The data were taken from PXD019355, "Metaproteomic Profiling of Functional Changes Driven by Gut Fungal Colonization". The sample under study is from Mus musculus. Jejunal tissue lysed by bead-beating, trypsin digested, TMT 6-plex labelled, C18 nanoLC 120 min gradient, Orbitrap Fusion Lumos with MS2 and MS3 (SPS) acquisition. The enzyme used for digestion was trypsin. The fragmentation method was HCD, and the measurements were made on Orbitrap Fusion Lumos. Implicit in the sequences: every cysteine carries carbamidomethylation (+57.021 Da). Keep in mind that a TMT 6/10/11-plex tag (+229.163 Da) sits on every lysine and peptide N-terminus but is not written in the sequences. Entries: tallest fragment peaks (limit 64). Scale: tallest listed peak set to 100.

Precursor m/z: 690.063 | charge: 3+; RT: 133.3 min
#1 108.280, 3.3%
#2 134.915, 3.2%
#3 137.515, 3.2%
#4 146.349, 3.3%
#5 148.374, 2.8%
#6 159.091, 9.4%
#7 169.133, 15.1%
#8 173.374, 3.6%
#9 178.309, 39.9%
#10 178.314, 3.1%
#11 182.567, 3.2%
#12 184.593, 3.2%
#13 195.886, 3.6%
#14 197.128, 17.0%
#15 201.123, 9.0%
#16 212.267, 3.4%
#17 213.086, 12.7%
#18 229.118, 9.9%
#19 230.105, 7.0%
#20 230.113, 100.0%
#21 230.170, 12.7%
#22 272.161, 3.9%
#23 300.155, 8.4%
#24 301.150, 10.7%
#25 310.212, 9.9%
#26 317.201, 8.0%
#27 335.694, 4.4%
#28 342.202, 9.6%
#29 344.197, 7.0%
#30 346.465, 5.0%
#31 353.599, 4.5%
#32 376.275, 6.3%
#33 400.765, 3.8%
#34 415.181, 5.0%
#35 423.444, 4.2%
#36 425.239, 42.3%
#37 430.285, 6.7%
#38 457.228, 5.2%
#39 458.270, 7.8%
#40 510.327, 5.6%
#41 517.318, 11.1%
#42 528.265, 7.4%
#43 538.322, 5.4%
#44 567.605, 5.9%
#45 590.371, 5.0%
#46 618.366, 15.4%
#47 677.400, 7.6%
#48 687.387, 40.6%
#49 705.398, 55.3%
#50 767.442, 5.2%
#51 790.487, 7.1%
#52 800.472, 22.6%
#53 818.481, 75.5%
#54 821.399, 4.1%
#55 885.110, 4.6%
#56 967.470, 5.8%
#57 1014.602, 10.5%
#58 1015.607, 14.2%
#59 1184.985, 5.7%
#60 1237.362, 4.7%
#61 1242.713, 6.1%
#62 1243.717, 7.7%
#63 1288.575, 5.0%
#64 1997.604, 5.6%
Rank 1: SISTSLPVLDLIDAIAPN [confident]
Modified residues: only the fixed ones
Elemental formula: C90[13C]4H159N20[15N]O30
Cleavages seen: 10 of 17
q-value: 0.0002
Organism: Mus musculus
Precursor neutral mass: 2067.167 Da
Peptide ends: one end was not made by the enzyme
Assigned peaks: internal-PV-CO at 169.133; internal-PV at 197.128; internal-IS at 201.123; y2-NH3 at 213.086; internal-LD at 229.118; y2 at 230.113; tag ion at 230.170; internal-IDA at 300.155; y3 at 301.150; internal-LPV at 310.212; b1 at 317.201; internal-LDL at 342.202; internal-PVLD at 425.239; b2 at 430.285; internal-DLID at 457.228; b3 at 517.318; internal-PVLDL at 538.322; a4 at 590.371; b4 at 618.366; a5 at 677.400; b5-H2O at 687.387; b5 at 705.398; a6 at 790.487; b6-H2O at 800.472; b6 at 818.481; b8 at 1014.602; b10 at 1242.713; b10 13C at 1243.717